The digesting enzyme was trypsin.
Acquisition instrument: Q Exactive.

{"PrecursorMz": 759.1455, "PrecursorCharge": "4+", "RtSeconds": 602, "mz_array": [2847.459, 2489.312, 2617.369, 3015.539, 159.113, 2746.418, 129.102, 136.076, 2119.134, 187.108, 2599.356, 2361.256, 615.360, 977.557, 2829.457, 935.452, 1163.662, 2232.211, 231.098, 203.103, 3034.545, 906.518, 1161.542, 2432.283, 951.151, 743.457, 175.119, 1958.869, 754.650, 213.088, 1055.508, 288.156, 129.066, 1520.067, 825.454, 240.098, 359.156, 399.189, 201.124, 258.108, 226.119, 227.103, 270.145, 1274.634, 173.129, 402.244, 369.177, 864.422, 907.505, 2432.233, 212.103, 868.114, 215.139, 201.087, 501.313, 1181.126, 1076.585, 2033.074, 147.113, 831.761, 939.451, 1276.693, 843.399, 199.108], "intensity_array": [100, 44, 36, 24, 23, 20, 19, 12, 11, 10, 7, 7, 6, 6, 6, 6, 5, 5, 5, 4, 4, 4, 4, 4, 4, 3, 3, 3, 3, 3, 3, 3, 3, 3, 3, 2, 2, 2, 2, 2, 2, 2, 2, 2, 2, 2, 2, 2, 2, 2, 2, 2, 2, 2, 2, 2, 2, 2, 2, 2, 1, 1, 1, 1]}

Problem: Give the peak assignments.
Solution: 129.066 is internal GA, 136.076 is imm Y, 159.113 is a2, 173.129 is internal VT-CO, 175.119 is y1, 187.108 is b2, 201.087 is internal AE, 201.124 is internal VT, 203.103 is internal TE-CO, 213.088 is internal TE-H2O, 231.098 is internal TE, 240.098 is internal EQ-H2O, 258.108 is internal EQ, 270.145 is b3-H2O, 288.156 is b3, 359.156 is internal TEQ, 399.189 is b4-H2O, 402.244 is y4, 501.313 is y5, 615.360 is y6, 743.457 is y7, 754.650 is precursor-H2O^4, 906.518 is y8, 977.557 is y9, 1163.662 is y11, 1181.126 is y21^2, 2119.134 is y19, 2232.211 is y20, 2361.256 is y21, 2432.283 is y22, 2489.312 is y23, 2599.356 is y24-H2O, 2617.369 is y24, 2746.418 is y25, 2829.457 is y26-H2O, 2847.459 is y26

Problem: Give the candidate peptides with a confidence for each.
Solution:
1. SVTEQGAELSNEERNLLSVAYKNVVGAR (99%)

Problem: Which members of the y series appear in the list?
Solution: y1, y4, y5, y6, y7, y8, y9, y11, y19, y20, y21, y22, y23, y24, y25 and y26.